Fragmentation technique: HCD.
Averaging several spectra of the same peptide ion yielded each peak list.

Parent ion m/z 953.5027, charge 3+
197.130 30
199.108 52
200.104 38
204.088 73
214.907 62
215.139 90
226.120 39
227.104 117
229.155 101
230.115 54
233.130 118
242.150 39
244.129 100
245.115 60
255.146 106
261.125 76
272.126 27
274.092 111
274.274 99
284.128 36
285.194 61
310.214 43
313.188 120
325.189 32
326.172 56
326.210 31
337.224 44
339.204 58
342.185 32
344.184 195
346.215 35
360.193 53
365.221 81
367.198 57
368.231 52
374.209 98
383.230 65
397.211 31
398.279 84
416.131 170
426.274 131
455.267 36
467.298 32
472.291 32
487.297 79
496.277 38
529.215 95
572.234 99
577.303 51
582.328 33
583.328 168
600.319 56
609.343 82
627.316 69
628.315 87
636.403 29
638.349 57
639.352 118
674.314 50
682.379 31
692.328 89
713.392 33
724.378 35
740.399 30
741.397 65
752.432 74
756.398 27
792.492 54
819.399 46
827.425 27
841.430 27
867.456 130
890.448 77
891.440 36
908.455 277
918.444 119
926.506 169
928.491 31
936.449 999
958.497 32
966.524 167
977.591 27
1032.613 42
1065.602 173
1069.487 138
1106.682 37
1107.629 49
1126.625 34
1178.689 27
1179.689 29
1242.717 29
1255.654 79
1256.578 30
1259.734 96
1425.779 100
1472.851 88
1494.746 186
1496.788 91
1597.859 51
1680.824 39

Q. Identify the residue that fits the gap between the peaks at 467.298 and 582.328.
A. Spacing 115.030 -> aspartate (D), residue mass 115.027.

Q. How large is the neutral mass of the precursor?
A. Multiplying (m/z − 1.00728) by 3 gives a neutral mass of 2857.486 Da.

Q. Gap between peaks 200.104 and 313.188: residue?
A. Spacing 113.084 -> leucine or isoleucine (L/I), residue mass 113.084.

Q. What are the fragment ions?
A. {"b3": 200.10, "internal AGL": 242.15, "y2": 255.15, "internal GDV": 272.13, "a4": 285.19, "b4": 313.19, "y3": 368.23, "a5": 398.28, "b5": 426.27, "y4": 467.30, "internal PLGVE": 496.28, "y5": 582.33, "b7": 636.40, "y6": 639.35, "y13^2": 740.40, "y7": 752.43, "b9": 792.49, "y8": 867.46, "y9": 966.52, "y10": 1065.60, "b12": 1107.63, "y11": 1178.69, "y11 M+1": 1179.69, "b16": 1494.75, "b17": 1680.82}

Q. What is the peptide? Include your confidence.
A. AAGLLPLGVEGENSADWIVVDLGDVIVH
Match confidence: secure, 99%

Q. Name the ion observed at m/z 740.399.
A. That's y13^2 at m/z 740.399, in other words the last 13 residues (DWIVVDLGDVIVH), charge 2+.

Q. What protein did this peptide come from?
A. Ribosomal silencing factor RsfS (rsfS, P0AAT6), residues 61 to 88.